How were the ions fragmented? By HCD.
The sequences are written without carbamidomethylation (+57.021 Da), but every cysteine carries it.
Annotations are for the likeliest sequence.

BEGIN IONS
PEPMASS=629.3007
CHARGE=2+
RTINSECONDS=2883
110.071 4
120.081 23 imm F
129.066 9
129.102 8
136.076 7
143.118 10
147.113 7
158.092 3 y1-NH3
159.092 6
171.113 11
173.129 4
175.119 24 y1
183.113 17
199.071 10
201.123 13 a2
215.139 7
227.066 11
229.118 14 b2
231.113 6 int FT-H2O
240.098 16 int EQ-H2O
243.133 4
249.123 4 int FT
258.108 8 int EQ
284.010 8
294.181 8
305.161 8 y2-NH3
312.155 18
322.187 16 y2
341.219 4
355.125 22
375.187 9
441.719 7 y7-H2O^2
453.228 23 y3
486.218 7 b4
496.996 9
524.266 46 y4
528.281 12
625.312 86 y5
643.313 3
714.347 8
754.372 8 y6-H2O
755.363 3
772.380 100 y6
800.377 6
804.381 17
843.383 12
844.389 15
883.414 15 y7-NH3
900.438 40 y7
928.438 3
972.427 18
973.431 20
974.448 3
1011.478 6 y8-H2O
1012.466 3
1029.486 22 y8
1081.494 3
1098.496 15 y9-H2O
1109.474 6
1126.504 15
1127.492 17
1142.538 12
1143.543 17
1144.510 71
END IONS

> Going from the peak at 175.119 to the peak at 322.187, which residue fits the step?
The spacing comes out at 147.068. That corresponds to phenylalanine (F), residue mass 147.068.

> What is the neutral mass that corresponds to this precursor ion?
Computed: 1256.587 Da. Method: (m/z − 1.00728) × 2.

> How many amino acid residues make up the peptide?
It has 10 residues.

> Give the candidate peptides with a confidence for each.
[Acetyl]-VSEQFTAMFR
Est. probability: 99%

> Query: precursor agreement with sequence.
Theory gives m/z 629.3003; the error is then +0.7 ppm.